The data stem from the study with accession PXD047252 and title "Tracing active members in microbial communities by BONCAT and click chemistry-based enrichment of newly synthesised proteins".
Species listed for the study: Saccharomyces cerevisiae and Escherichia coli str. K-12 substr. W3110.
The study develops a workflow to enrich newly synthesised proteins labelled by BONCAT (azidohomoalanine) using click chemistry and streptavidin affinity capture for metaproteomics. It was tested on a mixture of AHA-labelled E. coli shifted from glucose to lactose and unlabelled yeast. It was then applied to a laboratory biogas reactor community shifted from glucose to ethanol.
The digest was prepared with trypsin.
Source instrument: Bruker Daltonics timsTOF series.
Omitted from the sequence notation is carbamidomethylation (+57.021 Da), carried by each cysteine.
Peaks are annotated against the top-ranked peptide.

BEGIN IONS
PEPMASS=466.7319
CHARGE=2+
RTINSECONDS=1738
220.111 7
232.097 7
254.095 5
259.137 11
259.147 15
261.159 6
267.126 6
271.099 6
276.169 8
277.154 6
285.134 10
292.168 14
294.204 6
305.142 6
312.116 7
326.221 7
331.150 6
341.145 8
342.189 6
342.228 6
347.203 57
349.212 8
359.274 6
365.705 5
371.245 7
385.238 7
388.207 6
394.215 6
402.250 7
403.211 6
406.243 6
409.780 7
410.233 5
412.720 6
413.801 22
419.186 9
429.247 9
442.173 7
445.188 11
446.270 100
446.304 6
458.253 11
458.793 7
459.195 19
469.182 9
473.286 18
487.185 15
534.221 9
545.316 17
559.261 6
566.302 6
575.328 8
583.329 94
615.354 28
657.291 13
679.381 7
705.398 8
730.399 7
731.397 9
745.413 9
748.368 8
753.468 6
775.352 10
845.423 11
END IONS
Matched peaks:
ion	m/z
y2	276.169
y3	347.203
y4	446.270
y5	583.329
y5 2+	292.168
y6	730.399
y6 2+	365.705
y7	845.423
b4	487.185
b6	657.291
y2-NH3	259.137
y4-NH3	429.247
y5-NH3	566.302
b4-H2O	469.182
a4	459.195
internal-FH	285.134
Best match: SDFHVATR
Estimated probability: 0.99
Alternatives: none found
Formula: C40H61N13O13
Precursor mass error: -2.1 ppm
Matched intensity: 49%
Cleavages seen: 6 of 7
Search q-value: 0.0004
Observed mass: 931.449 Da
Cleavage: one end was not made by the enzyme